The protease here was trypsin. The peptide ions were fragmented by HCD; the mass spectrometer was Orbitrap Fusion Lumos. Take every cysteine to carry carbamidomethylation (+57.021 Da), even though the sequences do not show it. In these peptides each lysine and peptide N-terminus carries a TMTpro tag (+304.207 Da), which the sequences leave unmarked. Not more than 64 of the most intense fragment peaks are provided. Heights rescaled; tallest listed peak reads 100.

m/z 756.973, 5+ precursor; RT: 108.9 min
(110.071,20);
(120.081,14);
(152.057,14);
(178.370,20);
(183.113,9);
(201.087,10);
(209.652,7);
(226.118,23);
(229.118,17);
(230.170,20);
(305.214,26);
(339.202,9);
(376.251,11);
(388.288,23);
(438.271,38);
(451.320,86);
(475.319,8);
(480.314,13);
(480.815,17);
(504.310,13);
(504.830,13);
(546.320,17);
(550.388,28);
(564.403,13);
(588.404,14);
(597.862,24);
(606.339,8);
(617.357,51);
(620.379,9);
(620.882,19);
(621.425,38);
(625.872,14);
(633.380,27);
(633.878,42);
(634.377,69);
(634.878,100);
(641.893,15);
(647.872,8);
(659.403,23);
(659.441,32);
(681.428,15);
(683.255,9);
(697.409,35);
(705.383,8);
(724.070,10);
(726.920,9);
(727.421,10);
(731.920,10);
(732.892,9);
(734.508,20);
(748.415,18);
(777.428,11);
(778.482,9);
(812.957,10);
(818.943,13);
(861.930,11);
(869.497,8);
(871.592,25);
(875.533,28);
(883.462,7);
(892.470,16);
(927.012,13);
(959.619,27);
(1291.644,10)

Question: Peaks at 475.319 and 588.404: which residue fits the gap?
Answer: The residue matching the gap of 113.085 is leucine or isoleucine (L/I), residue mass 113.084.

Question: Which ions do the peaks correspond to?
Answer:
ion	m/z
y1	451.320
y2	550.388
y3	681.428
y4	778.482
y5	875.533
y5(2+)	438.271
b2	475.319
b3	588.404
b4	659.441
b6	871.592
b7(2+)	504.830
b9(2+)	597.862
b10(2+)	633.380
b11(2+)	697.409
b12(2+)	777.428
b14(2+)	892.470
y9-98(2+)	647.872
y10-98(2+)	705.383
b13-18(2+)	818.943
b14-18(2+)	883.462
imm(H)	110.071
cleaved tag	305.214

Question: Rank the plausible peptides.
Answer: LGLAVIHGEAQCTELDM[Oxidation]DDGRHS[Phospho]PPMVK [0.98]

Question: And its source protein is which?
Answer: Phosphoribosyl pyrophosphate synthase-associated protein 1 (Prpsap1, Q9D0M1), residues 193 to 220.

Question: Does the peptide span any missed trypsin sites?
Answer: Total missed: 1 (after R21).

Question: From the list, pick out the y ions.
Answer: y1, y2, y3, y4 and y5.

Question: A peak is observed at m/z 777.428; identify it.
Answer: That's b12(2+) at m/z 777.428, in other words the first 12 residues (LGLAVIHGEAQC), charge 2+.